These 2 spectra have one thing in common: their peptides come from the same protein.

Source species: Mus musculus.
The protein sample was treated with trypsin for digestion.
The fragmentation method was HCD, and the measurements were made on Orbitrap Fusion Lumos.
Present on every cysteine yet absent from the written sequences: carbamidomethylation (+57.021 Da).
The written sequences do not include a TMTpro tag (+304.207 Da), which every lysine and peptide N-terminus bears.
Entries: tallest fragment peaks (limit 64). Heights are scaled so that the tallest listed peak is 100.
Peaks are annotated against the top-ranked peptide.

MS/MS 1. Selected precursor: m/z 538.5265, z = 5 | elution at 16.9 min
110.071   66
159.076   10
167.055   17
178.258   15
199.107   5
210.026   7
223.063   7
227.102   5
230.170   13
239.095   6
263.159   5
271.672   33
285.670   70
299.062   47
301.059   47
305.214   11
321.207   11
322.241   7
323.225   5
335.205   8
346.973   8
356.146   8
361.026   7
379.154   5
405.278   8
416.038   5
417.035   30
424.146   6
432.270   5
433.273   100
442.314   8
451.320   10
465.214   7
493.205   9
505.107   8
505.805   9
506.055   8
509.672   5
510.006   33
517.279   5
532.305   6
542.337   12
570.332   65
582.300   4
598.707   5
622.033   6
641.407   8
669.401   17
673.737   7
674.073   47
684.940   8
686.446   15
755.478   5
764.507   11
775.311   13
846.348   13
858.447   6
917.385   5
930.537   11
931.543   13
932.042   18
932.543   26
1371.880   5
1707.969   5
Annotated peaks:
- 110.071: imm(H)
- 199.107: int. PE-CO
- 227.102: int. PE
- 285.670: b2(2+)
- 305.214: whole tag
- 335.205: b3(2+)
- 356.146: int. PEE
- 405.278: a1
- 433.273: b1
- 442.314: y2(2+)
- 451.320: y1
- 493.205: int. PEEH
- 510.006: y5(3+)
- 542.337: a2
- 570.332: b2
- 598.707: y7(3+)
- 641.407: a3
- 669.401: b3
- 674.073: y9(3+)
- 764.507: y5(2+)
Top candidate: QHVPEEHPKDKK 99%

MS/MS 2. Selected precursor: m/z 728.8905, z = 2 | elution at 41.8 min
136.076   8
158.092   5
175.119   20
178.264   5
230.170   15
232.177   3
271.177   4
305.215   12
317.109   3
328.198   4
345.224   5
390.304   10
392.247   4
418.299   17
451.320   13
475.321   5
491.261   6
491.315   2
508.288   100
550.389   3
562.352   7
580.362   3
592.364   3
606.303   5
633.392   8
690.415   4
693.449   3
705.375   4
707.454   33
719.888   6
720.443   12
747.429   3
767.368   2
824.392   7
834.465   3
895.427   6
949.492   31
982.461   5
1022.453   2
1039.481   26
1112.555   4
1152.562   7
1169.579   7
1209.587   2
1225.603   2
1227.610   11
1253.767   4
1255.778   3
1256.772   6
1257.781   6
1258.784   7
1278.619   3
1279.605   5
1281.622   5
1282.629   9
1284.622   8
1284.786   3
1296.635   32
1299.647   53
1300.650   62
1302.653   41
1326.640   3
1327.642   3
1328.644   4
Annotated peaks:
- 136.076: imm(Y)
- 158.092: y1-NH3
- 175.119: y1
- 271.177: y2-NH3
- 305.215: whole tag
- 317.109: int. GGSD
- 328.198: y3-NH3
- 345.224: y3
- 390.304: a1
- 418.299: b1
- 475.321: b2
- 491.261: y4-NH3
- 508.288: y4
- 562.352: b3
- 633.392: b4
- 690.415: b5
- 719.888: prec-H2O(2+)
- 747.429: b6
- 767.368: y7
- 824.392: y8
- 834.465: b7
- 895.427: y9
- 949.492: b8
- 982.461: y10
- 1022.453: y11-NH3
- 1039.481: y11
- 1112.555: b9
- 1169.579: b10
Top candidate: LGSAGGSDYGLR 99%

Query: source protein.
Protein unc-45 homolog B (Unc45b, Q8CGY6).

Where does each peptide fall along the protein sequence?
LGSAGGSDYGLR (489-500), QHVPEEHPKDKK (604-615).

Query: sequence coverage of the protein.
3% of the sequence (24 out of 931 residues).